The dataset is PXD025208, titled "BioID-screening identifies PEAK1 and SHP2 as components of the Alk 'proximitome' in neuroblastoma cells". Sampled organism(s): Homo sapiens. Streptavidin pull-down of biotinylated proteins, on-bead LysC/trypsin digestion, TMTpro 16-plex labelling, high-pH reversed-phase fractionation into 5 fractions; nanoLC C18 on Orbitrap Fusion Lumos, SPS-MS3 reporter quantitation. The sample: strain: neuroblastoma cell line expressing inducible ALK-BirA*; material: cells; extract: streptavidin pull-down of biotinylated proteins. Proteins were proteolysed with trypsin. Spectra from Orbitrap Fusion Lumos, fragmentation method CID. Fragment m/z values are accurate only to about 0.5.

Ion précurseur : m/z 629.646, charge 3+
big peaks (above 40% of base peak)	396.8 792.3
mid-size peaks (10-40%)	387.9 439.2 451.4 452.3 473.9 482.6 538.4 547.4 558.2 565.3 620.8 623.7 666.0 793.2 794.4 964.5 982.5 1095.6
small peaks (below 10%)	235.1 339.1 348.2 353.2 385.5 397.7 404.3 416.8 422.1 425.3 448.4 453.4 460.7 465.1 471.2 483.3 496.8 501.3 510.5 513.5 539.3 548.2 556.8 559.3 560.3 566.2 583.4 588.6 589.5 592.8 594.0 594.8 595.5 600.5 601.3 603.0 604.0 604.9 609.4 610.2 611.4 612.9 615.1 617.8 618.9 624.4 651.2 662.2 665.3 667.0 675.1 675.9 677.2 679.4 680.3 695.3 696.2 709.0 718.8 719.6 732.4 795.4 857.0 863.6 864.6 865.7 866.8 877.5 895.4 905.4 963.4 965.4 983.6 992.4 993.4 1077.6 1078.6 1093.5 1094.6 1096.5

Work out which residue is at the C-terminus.
Arginine, i.e. R.

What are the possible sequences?
1. (tmtpro)-FLNDTSLPHSC(mmts)FR	0.99

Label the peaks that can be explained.
348.2 y5++
387.9 y6-H2O++
396.8 y6++
471.2 y3
496.8 y8++
538.4 y9-H2O++
547.4 y9++ or b2-H2O
558.2 y4
559.3 y4 iso1
565.3 b2
566.2 b2 iso1
623.7 parent-H2O+++
665.3 b9++
679.4 b3
680.3 b3 iso1
695.3 y5
696.2 y5 iso1
792.3 y6
793.2 y6 iso1
895.4 b5
905.4 y7
964.5 b6-H2O
982.5 b6
983.6 b6 iso1
992.4 y8
993.4 y8 iso1
1077.6 b7-H2O
1093.5 y9
1095.6 b7
1096.5 b7 iso1

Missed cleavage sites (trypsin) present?
The peptide contains none.